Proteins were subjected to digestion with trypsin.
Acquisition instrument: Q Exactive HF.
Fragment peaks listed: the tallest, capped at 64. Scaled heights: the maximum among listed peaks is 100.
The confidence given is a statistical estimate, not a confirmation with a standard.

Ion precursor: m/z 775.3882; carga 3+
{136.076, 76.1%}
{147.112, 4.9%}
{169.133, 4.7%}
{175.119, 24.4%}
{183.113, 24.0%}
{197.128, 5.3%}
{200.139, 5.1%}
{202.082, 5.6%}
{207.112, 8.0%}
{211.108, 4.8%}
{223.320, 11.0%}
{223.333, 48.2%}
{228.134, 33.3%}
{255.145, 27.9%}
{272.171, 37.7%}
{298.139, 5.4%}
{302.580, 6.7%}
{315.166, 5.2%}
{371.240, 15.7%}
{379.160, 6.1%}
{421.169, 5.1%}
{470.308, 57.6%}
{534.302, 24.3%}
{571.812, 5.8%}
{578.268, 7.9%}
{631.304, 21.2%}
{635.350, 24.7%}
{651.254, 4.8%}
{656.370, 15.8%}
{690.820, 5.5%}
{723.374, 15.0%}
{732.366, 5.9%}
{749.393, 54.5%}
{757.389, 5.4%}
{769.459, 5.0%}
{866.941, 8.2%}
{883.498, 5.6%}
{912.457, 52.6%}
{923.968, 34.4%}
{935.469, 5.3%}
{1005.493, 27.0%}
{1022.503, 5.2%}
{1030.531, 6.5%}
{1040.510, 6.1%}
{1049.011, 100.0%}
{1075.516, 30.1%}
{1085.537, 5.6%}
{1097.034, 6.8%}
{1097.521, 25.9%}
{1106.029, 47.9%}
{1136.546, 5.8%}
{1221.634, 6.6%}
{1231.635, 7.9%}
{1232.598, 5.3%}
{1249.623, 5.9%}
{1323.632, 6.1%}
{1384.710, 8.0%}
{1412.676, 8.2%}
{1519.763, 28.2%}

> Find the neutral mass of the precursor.
2323.143 Da; that is (m/z − 1.00728) times 3.

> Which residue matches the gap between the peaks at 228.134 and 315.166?
The step is 87.032; serine (S) has residue mass 87.032 and matches it.

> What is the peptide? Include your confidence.
INSYNGRPVTFYYNTYVPR
Est. probability: 0.99

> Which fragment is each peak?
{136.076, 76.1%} imm(Y)
{147.112, 4.9%} unknown
{169.133, 4.7%} PV-CO internal
{175.119, 24.4%} y1
{183.113, 24.0%} unknown
{197.128, 5.3%} PV internal
{200.139, 5.1%} a2
{202.082, 5.6%} NS internal
{207.112, 8.0%} unknown
{211.108, 4.8%} b2-NH3
{223.320, 11.0%} unknown
{223.333, 48.2%} unknown
{228.134, 33.3%} b2
{255.145, 27.9%} y2-NH3
{272.171, 37.7%} y2
{298.139, 5.4%} b3-NH3
{302.580, 6.7%} unknown
{315.166, 5.2%} b3
{371.240, 15.7%} y3
{379.160, 6.1%} YNT internal
{421.169, 5.1%} unknown
{470.308, 57.6%} unknown
{534.302, 24.3%} y4
{571.812, 5.8%} unknown
{578.268, 7.9%} unknown
{631.304, 21.2%} unknown
{635.350, 24.7%} y5
{651.254, 4.8%} unknown
{656.370, 15.8%} unknown
{690.820, 5.5%} unknown
{723.374, 15.0%} unknown
{732.366, 5.9%} y6-NH3
{749.393, 54.5%} y6
{757.389, 5.4%} unknown
{769.459, 5.0%} unknown
{866.941, 8.2%} y14^2+
{883.498, 5.6%} unknown
{912.457, 52.6%} y7
{923.968, 34.4%} y15^2+
{935.469, 5.3%} unknown
{1005.493, 27.0%} y16^2+
{1022.503, 5.2%} unknown
{1030.531, 6.5%} unknown
{1040.510, 6.1%} unknown
{1049.011, 100.0%} y17^2+
{1075.516, 30.1%} y8
{1085.537, 5.6%} b10-NH3
{1097.034, 6.8%} y18-H2O^2+
{1097.521, 25.9%} y18-NH3^2+
{1106.029, 47.9%} y18^2+
{1136.546, 5.8%} unknown
{1221.634, 6.6%} a11
{1231.635, 7.9%} unknown
{1232.598, 5.3%} b11-NH3
{1249.623, 5.9%} b11
{1323.632, 6.1%} y10
{1384.710, 8.0%} unknown
{1412.676, 8.2%} unknown
{1519.763, 28.2%} y12

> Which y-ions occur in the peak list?
y1, y2, y3, y4, y5, y6, y7, y8, y10, y12, y14, y15, y16, y17 and y18.

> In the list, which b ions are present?
b2, b3 and b11.

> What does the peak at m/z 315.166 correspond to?
The signal at m/z 315.166 is annotated b3: the first 3 residues (INS), charge 1+.